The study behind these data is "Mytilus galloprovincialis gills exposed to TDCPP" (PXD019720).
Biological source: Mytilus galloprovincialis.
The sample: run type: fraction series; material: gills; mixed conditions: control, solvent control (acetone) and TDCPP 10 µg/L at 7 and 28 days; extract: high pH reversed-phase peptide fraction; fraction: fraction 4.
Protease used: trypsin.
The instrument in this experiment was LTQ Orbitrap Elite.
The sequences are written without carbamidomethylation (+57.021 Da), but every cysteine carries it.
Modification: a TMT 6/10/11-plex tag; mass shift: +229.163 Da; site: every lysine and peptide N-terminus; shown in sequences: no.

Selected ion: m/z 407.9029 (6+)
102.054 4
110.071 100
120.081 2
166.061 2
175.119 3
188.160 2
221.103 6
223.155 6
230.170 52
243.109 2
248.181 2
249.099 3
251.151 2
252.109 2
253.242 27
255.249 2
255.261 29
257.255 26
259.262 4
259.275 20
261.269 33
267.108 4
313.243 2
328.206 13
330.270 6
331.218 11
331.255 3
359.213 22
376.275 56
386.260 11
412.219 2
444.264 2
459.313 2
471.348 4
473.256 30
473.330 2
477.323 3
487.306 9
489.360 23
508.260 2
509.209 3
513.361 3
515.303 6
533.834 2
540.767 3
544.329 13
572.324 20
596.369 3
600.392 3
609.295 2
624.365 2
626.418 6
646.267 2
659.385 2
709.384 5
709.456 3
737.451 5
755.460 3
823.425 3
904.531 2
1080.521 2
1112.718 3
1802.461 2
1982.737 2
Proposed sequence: ENVHNQEHIKEHLK - 0.99
Modifications: only the fixed ones
Elemental formula: C99[13C]12H179N28[15N]3O30
Monoisotopic mass: 2441.3748 Da
Precursor mass error: -0.4 ppm
Share of listed intensity explained: 64%
Backbone bonds with an ion: 12 of 13
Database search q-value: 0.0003
Protein: Multiple coagulation factor deficiency protein 2 (MGAL_10B026865, A0A8B6D0Z0)
Labelled peaks: 110.071 imm H; 376.275 y1+; 230.170 intact tag; 473.256 b2+; 489.360 y2+; 359.213 b1+; 572.324 b3+; 544.329 a3+; 331.218 a1+; 487.306 internal-KE; 626.418 y3+; 223.155 internal-HI-CO; 737.451 y4-H2O+; 709.384 b4+; 102.054 imm E; 471.348 y2-H2O+; 267.108 internal-EH; 823.425 b5+; 509.209 internal-HNQE; 600.392 internal-IKE; 249.099 internal-EH-H2O; 755.460 y4+; 1112.718 y5+; 540.767 b7++; 252.109 internal-HN; 624.365 y11+++; 459.313 internal-KE-CO; 1080.521 b7+; 412.219 b5++; 243.109 internal-NQ; 251.151 internal-HI; 609.295 b8++